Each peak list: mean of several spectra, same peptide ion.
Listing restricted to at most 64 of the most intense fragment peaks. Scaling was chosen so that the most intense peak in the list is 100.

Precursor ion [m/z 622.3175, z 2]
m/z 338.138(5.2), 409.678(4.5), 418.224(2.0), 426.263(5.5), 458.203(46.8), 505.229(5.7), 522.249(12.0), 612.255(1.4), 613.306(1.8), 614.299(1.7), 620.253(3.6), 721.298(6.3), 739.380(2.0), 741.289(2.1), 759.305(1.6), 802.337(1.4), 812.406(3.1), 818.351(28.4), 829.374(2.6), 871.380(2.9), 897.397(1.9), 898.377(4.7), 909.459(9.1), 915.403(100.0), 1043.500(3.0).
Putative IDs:
  SLKPPTDSNER, 0.99
Formula: C51H86N16O20
Calculated monoisotopic mass: 1242.6204 Da
Order taken from the database: S1-L2, S8-R11
Annotation: 505.229 -> y4, 620.253 -> y5, 721.298 -> y6, 818.351 -> y7, 409.678 -> y7^2+, 915.403 -> y8, 458.203 -> y8^2+, 1043.500 -> y9, 522.249 -> y9^2+, 426.263 -> b4, 739.380 -> b7, 897.397 -> y8-18, 898.377 -> y8-17, 613.306 -> p-18^2+, 612.255 -> internal PPTDSN

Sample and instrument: Source species: Zea mays. Fragmentation type: CID.